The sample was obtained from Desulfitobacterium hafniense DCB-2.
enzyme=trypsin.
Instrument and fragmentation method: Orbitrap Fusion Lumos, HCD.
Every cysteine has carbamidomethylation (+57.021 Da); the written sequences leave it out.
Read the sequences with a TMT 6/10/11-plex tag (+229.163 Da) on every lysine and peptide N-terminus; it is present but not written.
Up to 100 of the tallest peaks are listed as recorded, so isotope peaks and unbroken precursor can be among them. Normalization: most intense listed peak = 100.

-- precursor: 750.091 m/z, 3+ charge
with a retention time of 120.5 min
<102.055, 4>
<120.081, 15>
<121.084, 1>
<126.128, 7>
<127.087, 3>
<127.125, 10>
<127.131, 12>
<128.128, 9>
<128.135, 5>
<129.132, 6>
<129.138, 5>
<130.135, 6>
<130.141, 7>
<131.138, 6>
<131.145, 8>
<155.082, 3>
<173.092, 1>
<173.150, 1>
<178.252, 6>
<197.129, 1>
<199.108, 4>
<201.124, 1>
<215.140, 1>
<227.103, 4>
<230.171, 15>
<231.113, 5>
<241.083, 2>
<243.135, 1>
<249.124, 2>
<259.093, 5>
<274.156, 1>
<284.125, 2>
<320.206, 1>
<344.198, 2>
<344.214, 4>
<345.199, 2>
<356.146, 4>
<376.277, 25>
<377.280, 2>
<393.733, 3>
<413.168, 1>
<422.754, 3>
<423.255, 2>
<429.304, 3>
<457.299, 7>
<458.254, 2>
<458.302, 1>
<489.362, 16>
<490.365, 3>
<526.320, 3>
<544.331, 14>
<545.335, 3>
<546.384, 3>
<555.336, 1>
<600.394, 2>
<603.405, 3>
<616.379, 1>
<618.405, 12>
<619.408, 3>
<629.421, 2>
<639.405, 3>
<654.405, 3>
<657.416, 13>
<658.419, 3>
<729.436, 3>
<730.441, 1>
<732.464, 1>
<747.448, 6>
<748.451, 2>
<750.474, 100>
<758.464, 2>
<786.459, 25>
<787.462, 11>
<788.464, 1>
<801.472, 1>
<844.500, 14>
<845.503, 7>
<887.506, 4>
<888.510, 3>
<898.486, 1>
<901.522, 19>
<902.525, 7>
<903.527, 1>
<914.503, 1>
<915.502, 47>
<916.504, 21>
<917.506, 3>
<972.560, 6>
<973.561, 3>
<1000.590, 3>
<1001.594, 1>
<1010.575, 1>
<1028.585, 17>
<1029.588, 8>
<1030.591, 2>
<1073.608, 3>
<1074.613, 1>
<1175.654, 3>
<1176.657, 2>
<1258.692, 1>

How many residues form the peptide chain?
Peptide length = 16 residues.

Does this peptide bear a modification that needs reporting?
No, none.

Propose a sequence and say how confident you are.
NISIEELFTAGPEELK
Confidence in the match: 0.99

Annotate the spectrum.
102.06 [immonium E]; 120.08 [immonium F]; 121.08 [immonium F 13C]; 126.13 [reporter]; 127.09 [GP-CO internal]; 127.13 [reporter]; 127.13 [reporter]; 128.13 [reporter]; 128.14 [reporter]; 129.13 [reporter]; 129.14 [reporter]; 130.14 [reporter]; 130.14 [reporter]; 131.14 [reporter]; 131.15 [reporter]; 155.08 [GP internal]; 173.09 [TA internal]; 199.11 [PE-CO internal]; 201.12 [IS internal]; 215.14 [IE-CO internal]; 227.10 [PE internal]; 230.17 [cleaved tag]; 231.11 [FT-H2O internal]; 241.08 [EE-H2O internal]; 243.14 [IE internal]; 249.12 [FT internal]; 259.09 [EE internal]; 284.13 [GPE internal]; 344.21 [b1]; 356.15 [PEE internal]; 376.28 [y1]; 377.28 [y1 13C]; 413.17 [GPEE internal]; 422.75 [y5(2+)]; 423.26 [y5(2+) 13C]; 429.30 [a2]; 457.30 [b2]; 458.30 [b2 13C]; 489.36 [y2]; 490.37 [y2 13C]; 526.32 [b3-H2O]; 544.33 [b3]; 545.34 [b3 13C]; 600.39 [y3-H2O]; 618.41 [y3]; 619.41 [y3 13C]; 629.42 [a4]; 639.41 [b4-H2O]; 657.42 [b4]; 658.42 [b4 13C]; 729.44 [y4-H2O]; 730.44 [y4-H2O 13C]; 747.45 [y4]; 748.45 [y4 13C]; 758.46 [a5]; 786.46 [b5]; 787.46 [b5 13C]; 788.46 [b5 13C2]; 844.50 [y5]; 845.50 [y5 13C]; 887.51 [a6]; 888.51 [a6 13C]; 901.52 [y6]; 902.53 [y6 13C]; 903.53 [y6 13C2]; 915.50 [b6]; 916.50 [b6 13C]; 917.51 [b6 13C2]; 972.56 [y7]; 973.56 [y7 13C]; 1000.59 [a7]; 1001.59 [a7 13C]; 1010.58 [b7-H2O]; 1028.59 [b7]; 1029.59 [b7 13C]; 1030.59 [b7 13C2]; 1073.61 [y8]; 1074.61 [y8 13C]; 1175.65 [b8]; 1176.66 [b8 13C]; 1258.69 [b9-H2O]

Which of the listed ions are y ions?
y1, y2, y3, y4, y5, y6, y7 and y8.

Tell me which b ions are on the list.
b1, b2, b3, b4, b5, b6, b7 and b8.

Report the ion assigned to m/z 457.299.
The peak at m/z 457.299 belongs to b2, i.e. the first 2 residues (NI), charge 1+.